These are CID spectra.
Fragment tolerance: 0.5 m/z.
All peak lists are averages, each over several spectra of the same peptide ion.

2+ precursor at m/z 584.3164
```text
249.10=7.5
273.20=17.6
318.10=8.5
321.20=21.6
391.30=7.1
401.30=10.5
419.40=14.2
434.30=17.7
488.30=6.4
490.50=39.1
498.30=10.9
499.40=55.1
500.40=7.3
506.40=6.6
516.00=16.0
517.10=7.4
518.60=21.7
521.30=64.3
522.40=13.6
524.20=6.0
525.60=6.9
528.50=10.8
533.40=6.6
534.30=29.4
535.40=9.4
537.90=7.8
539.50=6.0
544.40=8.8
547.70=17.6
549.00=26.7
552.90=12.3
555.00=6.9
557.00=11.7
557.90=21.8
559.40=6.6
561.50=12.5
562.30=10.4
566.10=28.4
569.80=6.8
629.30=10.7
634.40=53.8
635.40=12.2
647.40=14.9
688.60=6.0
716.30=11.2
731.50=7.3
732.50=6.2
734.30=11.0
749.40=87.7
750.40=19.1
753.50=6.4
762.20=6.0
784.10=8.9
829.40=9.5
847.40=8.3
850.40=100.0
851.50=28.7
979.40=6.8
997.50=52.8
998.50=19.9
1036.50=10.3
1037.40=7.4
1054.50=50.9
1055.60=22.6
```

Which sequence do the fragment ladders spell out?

Neutral precursor mass: 1166.618 Da, from m/z 584.3164 at charge 2+.

y series (read from the C-terminus; start 19.018, water plus a proton):
y ion 321.20: +302.18 = residues left unassigned
y ion 434.30: +113.10 = L/I
y ion 521.30: +87.00 = S
y ion 634.40: +113.10 = L/I
y ion 749.40: +115.00 = D
y ion 850.40: +101.00 = T
y ion 997.50: +147.10 = F
y ion 1054.50: +57.00 = G
From the last y ion to the whole peptide (MH+): 113.13 = L/I

Stepping through the b ions from the N-terminus, beginning from a proton (1.007):
b ion 534.30: +533.29 = residues left unassigned
b ion 647.40: +113.10 = L/I
b ion 734.30: +86.90 = S
b ion 847.40: +113.10 = L/I
Subtracting water and the last b ion from MH+: 302.21 = residues left unassigned

Result: LGFTDLSL[302.18], incomplete where a mass is shown. L is written for L/I.

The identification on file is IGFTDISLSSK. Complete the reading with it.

302.18 Da is SSK, whose residues add up to 302.159.
Whole peptide: calculated 1166.618 Da, measured 1166.618.

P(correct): 0.99
Labelled peaks:
318.10	b3+ or y6++
321.20	y3+
391.30	a4+
401.30	b4-H2O+
434.30	y4+
490.50	y9-H2O++
499.40	y9++
521.30	y5+
522.40	y5+ isotope
534.30	b5+
535.40	b5+ isotope
629.30	b6-H2O+
634.40	y6+
635.40	y6+ isotope
647.40	b6+
716.30	b7-H2O+
731.50	y7-H2O+
734.30	b7+
749.40	y7+
750.40	y7+ isotope
829.40	b8-H2O+
847.40	b8+
850.40	y8+
851.50	y8+ isotope
997.50	y9+
998.50	y9+ isotope
1054.50	y10+
1055.60	y10+ isotope